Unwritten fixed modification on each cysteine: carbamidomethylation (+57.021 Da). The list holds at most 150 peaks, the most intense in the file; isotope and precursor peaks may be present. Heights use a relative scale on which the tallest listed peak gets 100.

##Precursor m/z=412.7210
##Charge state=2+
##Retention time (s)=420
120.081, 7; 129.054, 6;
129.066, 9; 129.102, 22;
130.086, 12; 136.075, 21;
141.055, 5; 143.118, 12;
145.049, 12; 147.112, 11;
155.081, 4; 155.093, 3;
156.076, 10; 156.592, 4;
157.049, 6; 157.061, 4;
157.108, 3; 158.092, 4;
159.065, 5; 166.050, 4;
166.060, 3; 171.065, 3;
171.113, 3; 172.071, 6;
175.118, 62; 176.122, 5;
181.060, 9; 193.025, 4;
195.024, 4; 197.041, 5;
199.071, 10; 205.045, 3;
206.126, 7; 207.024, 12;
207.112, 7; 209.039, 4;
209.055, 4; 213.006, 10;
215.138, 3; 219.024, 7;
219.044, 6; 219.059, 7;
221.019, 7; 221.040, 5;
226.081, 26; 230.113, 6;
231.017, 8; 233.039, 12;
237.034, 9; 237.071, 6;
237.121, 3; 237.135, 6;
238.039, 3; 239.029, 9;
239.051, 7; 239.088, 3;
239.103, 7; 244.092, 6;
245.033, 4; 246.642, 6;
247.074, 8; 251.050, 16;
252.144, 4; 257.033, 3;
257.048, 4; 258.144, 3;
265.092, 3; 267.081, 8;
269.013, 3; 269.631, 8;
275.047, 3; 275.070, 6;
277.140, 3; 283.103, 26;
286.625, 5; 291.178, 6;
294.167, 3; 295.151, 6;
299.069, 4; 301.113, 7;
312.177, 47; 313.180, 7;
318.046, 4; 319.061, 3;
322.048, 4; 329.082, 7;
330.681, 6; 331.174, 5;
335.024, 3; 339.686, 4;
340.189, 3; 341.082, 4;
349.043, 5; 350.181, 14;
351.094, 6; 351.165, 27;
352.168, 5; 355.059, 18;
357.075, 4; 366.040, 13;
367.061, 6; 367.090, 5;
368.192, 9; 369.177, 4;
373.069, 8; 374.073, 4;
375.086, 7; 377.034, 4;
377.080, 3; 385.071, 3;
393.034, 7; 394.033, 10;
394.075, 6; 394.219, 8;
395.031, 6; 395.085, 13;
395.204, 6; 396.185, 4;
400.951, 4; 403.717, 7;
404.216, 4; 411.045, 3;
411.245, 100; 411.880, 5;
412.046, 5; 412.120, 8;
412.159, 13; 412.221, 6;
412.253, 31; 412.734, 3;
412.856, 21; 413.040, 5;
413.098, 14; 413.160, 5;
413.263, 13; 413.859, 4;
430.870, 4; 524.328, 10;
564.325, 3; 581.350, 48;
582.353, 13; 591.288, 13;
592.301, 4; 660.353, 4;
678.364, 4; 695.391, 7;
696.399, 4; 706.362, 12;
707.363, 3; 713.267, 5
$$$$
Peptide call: ENGIVHR
ID confidence: firm
Lower-ranked matches: none close
PTMs: none | Formula: C34H57N13O11 | Theoretical neutral mass: 823.4300 Da | Matched intensity: 25% | Backbone bonds with an ion: 5 of 6
Fragment matches: y1 (175.118), y5 (581.350), y2 (312.177), b3-18 (283.103), b2-18 (226.081), y5+i (582.353), y4 (524.328), y3-17 (394.219), precursor-18(2+) (403.717), b3 (301.113), y6 (695.391), y2+i (313.180), y2-17 (295.151), y5(2+) (291.178), b2 (244.092), y1+i (176.122), precursor-18(2+)+i (404.216), b4-18 (396.185), y6-17 (678.364), y1-17 (158.092), y6-17(2+) (339.686), y6+i (696.399), y5-17 (564.325), y2-18 (294.167), y6-17(2+)+i (340.189), y1-18 (157.108)

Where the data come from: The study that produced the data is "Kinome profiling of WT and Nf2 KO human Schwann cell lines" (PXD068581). Sample from Homo sapiens. Recorded for this sample: strain: hTERT ipn02.3 2lambda Schwann cell line; material: cultured Schwann cells; genotype: NF2 knockout; clone: NF2 knockout clone 3; medium: DMEM with 10% fetal bovine serum; extract: multiplexed kinase inhibitor bead (MIB) enrichment. The digestion used trypsin. Spectra were acquired by HCD fragmentation; the instrument was Q Exactive HF.